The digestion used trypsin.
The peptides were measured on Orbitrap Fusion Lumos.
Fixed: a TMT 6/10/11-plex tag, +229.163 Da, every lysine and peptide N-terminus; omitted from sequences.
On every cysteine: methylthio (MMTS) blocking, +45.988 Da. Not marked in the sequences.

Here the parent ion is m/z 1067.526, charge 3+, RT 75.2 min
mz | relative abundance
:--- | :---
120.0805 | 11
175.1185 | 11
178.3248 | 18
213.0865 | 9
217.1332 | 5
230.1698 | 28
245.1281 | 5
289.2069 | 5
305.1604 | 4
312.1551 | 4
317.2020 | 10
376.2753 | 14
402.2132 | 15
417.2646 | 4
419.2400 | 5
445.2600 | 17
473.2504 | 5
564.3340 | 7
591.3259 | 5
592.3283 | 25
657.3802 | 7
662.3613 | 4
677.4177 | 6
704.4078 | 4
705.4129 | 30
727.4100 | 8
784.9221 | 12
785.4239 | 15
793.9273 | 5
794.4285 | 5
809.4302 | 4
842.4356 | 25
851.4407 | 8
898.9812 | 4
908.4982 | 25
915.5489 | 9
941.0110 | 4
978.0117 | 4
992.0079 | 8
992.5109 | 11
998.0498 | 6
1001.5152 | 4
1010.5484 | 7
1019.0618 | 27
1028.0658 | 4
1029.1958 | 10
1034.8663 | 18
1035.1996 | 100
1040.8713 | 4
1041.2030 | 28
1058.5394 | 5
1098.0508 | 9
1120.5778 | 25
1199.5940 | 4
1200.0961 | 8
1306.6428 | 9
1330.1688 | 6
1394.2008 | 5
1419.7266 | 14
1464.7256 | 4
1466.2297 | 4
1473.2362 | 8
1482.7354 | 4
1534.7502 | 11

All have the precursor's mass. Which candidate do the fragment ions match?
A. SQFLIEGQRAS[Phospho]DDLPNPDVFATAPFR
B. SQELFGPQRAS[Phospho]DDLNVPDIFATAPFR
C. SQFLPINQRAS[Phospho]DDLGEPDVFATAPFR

Answer: C

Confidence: 99%
Identified fragments:
705.4129 b4+
230.1698 cleaved tag
842.4356 b13-H3PO4++
1120.5778 y10+
592.3283 b3+
908.4982 y8+
1034.8663 parent-H3PO4+++
445.2600 b2+
402.2132 y3-NH3+
785.4239 b12-H3PO4++ iso1
1419.7266 y13+
784.9221 b12-H3PO4++
1534.7502 y14+
992.5109 b16-H3PO4++ iso1
175.1185 y1+
120.0805 immonium F
317.2020 b1+
213.0865 internal PD
1098.0508 b18-H3PO4++
1306.6428 y12+
915.5489 b6+
727.4100 b11-H3PO4++
1200.0961 y22-H3PO4++ iso1
992.0079 b16-H3PO4++
657.3802 b9++
564.3340 a3+
677.4177 a4+
245.1281 internal PF
419.2400 y3+
217.1332 internal PF-CO
289.2069 a1+
591.3259 y5+
473.2504 y4-NH3+
417.2646 a2+
312.1551 internal PDV
809.4302 y7+
662.3613 y6+
305.1604 y2-NH3+
1199.5940 y22-H3PO4++
898.9812 b14-H3PO4++